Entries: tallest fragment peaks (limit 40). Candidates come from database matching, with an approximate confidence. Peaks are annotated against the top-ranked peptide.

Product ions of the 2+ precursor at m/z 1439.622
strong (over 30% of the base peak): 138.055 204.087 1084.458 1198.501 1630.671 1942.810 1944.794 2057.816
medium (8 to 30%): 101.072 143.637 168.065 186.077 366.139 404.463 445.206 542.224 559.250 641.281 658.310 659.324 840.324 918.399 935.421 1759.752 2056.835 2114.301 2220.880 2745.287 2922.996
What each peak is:
- y7, 840.324
- y9, 1084.458
- y10, 1198.501
- y17, 1942.810
- y18, 2056.835
- b4, 445.206
- b5, 559.250
- b6, 658.310
- b8, 935.421
- b5-NH3, 542.224
- b6-NH3, 641.281
- b8-NH3, 918.399
- Q immonium, 101.072
Proposed peptide: TSQQNVYNPSEGSTWNPFDDDNFSK with an M+1 precursor
Match probability: 90%
Modifications: none
Bond coverage: 8 of 24
From protein: AP2-associated protein kinase 1 (AAK1, Q2M2I8)
Protein's organism: Homo sapiens
Observed mass: 2877.229 Da (M+1 peak)
Order taken from the database: T1-Q4, P9-W15, P17-F18, D19-K25

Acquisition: The sample was taken from Homo sapiens. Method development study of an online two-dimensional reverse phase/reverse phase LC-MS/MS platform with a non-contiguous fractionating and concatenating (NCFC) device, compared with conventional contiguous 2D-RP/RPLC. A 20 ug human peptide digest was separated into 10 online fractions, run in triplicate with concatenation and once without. Conditions of this sample: fraction: 05. Enzyme: trypsin. Peptides were fragmented with HCD.